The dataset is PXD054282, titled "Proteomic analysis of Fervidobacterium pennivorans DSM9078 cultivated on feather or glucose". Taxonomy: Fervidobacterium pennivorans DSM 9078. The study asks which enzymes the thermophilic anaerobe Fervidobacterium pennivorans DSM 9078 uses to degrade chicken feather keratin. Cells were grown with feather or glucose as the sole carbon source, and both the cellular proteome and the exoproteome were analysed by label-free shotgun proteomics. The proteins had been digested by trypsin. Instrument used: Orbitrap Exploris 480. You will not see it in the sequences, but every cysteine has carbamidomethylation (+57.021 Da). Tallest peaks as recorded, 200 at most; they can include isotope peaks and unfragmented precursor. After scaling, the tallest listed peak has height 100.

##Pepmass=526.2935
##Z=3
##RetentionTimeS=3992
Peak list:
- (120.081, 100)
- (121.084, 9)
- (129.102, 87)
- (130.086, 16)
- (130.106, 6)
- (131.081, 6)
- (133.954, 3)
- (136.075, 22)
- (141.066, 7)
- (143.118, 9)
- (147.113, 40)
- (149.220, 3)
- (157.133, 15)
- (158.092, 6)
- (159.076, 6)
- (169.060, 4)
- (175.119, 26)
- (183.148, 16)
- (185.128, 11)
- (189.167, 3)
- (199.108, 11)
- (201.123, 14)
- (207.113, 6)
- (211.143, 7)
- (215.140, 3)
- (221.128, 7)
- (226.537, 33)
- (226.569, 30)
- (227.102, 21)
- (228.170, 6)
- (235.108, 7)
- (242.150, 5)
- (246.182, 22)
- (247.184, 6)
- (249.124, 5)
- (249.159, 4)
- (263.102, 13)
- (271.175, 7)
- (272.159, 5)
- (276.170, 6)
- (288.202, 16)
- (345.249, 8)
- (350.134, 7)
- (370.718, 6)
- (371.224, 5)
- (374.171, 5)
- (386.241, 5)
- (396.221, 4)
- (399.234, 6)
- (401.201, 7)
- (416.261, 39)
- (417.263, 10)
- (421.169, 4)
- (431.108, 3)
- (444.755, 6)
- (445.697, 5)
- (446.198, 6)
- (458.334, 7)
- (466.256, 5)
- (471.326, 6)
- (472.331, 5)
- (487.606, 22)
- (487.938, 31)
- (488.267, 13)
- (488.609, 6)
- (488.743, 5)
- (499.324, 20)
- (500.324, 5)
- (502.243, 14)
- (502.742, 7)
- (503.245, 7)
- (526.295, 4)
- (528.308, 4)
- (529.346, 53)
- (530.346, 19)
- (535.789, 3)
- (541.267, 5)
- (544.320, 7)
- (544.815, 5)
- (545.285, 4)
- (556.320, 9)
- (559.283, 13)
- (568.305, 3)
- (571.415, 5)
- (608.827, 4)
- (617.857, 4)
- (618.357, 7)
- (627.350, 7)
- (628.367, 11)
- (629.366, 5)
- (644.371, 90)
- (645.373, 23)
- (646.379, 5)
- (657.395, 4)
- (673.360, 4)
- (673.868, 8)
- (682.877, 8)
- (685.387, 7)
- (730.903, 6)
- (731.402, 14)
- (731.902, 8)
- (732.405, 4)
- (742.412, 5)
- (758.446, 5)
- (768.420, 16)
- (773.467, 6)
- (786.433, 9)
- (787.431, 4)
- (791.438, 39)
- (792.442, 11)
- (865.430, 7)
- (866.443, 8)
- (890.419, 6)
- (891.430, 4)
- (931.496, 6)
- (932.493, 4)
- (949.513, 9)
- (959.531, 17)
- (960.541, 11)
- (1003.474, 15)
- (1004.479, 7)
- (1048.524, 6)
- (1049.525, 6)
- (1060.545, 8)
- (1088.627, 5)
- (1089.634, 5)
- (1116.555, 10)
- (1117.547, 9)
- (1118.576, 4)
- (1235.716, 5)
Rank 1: KVTGLEGTFDIQIR - 99%
Chemical formula: C70H117N19O22; Monoisotopic mass: 1575.8621 Da; Precursor mass error: -2.1 ppm; Matched intensity: 42%; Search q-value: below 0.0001; Taxon: Fervidobacterium pennivorans; Neutral mass: 1575.859 Da; Specificity: one end was not made by the enzyme; Stretches of unproven order: K1-V2, T3-G4
What each peak is:
| m/z | ion |
|---|---|
| 120.081 | F immonium |
| 121.084 | F immonium iso1 |
| 158.092 | y1-NH3 |
| 175.119 | y1 |
| 211.143 | b2-NH3 |
| 228.170 | b2 |
| 271.175 | y2-NH3 |
| 272.159 | internal TGL |
| 288.202 | y2 |
| 386.241 | b4 |
| 396.221 | y6^2+ |
| 399.234 | y3-NH3 |
| 401.201 | internal TGLE |
| 416.261 | y3 |
| 417.263 | y3 iso1 |
| 421.169 | internal GTFD |
| 466.256 | y8-H2O^2+ |
| 471.326 | a5 |
| 499.324 | b5 |
| 500.324 | b5 iso1 |
| 526.295 | prec^3+ |
| 529.346 | y4 |
| 530.346 | y4 iso1 |
| 627.350 | y5-NH3 |
| 628.367 | b6 |
| 629.366 | b6 iso1 |
| 644.371 | y5 |
| 645.373 | y5 iso1 |
| 646.379 | y5 iso2 |
| 657.395 | a7 |
| 685.387 | b7 |
| 768.420 | b8-H2O |
| 786.433 | b8 |
| 787.431 | b8 iso1 |
| 791.438 | y6 |
| 792.442 | y6 iso1 |
| 931.496 | y8-H2O |
| 932.493 | y8-H2O iso1 |
| 949.513 | y8 |
| 1048.524 | b10 |
| 1049.525 | b10 iso1 |
| 1060.545 | y9-H2O |